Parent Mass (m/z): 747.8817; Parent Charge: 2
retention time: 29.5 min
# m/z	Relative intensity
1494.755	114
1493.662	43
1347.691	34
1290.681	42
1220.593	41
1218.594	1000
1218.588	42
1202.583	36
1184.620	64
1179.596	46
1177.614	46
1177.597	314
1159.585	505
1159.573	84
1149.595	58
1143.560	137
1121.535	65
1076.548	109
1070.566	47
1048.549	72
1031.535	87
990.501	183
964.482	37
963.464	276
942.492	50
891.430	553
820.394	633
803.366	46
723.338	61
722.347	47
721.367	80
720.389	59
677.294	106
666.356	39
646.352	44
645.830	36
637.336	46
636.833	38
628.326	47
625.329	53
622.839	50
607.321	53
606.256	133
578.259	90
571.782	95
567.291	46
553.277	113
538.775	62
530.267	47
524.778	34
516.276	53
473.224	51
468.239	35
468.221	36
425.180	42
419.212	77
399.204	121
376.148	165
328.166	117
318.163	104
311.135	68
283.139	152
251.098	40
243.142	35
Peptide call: YFNKPANQLTIGE (high)
PTMs: none | Formula: C68H103N17O21 | Theoretical neutral mass: 1493.7514 Da | Cleavages seen: 10 of 12 | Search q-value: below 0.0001 | Protein match: Multimodular transpeptidase-transglycosylase PbpX (pbpX, A0A0H3C6C5) | Organism: Caulobacter vibrioides | Measured neutral mass: 1493.749 Da | Order not fixed by the main ion series: P5-A6, N7-Q8
Fragment ions: b(10)-H2O (1159.59); b(10) (1177.60); b(8) (963.46); a(2) (283.14); p (1494.76); b(4) (553.28); b(9) (1076.55); y(3) (318.16); b(6) (721.37); y(4) (419.21); a(9) (1048.55); b(2) (311.14); y(11) (1184.62); b(9)^2 (538.78); a(10) (1149.60); internal PANQLT (625.33); b(8)-H2O^2 (473.22); y(9) (942.49); y(10) (1070.57); b(9)-NH3^2 (530.27); b(11)-NH3^2 (637.34); b(11) (1290.68); b(3) (425.18); y(12)^2 (666.36); b(11)-H2O^2 (636.83); b(12) (1347.69)

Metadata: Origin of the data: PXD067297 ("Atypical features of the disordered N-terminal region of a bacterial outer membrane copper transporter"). Organism of origin: Caulobacter vibrioides NA1000. Sample conditions: strain: NA1000; medium: PYE. Enzyme: trypsin. MS/MS acquired on timsTOF Pro.